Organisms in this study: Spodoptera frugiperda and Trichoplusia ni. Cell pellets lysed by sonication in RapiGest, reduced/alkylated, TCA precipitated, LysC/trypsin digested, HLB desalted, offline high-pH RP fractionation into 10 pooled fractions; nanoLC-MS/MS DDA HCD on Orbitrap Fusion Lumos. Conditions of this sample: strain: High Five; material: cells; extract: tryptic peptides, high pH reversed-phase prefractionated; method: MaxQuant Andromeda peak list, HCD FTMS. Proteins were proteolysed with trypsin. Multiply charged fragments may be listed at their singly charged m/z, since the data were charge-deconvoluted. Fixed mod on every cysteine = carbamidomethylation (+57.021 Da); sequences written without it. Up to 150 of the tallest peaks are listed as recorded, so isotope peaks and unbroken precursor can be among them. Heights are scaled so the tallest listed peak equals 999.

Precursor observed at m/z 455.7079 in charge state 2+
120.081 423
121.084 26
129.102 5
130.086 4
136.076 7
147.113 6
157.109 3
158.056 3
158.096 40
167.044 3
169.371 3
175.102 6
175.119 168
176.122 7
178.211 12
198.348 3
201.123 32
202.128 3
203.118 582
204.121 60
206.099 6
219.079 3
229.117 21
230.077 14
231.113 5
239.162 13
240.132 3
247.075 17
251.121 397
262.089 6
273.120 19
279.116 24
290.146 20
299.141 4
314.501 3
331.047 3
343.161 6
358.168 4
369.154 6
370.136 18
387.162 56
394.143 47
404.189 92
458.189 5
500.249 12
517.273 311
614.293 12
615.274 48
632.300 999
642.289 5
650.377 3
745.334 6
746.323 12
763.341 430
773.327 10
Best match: FMDINDR (prob. 0.99)
Modifications: none
Mass error: -0.2 ppm
Intensity explained: 79%
Organism: Trichoplusia ni
Fragment annotation: 120.08 [imm F], 121.08 [imm F iso1], 157.11 [y1-H2O], 175.12 [y1], 176.12 [y1 iso1], 201.12 [DI-CO internal], 202.13 [DI-CO internal iso1], 219.08 [MD-CO internal], 229.12 [DI internal], 230.08 [ND internal], 247.08 [MD internal], 251.12 [a2], 273.12 [y2-NH3], 279.12 [b2], 290.15 [y2], 343.16 [DIN internal], 387.16 [y3-NH3], 394.14 [b3], 404.19 [y3], 458.19 [DIND internal], 500.25 [y4-NH3], 517.27 [y4], 614.29 [y5-H2O], 615.27 [y5-NH3], 632.30 [y5], 745.33 [y6-H2O], 763.34 [y6]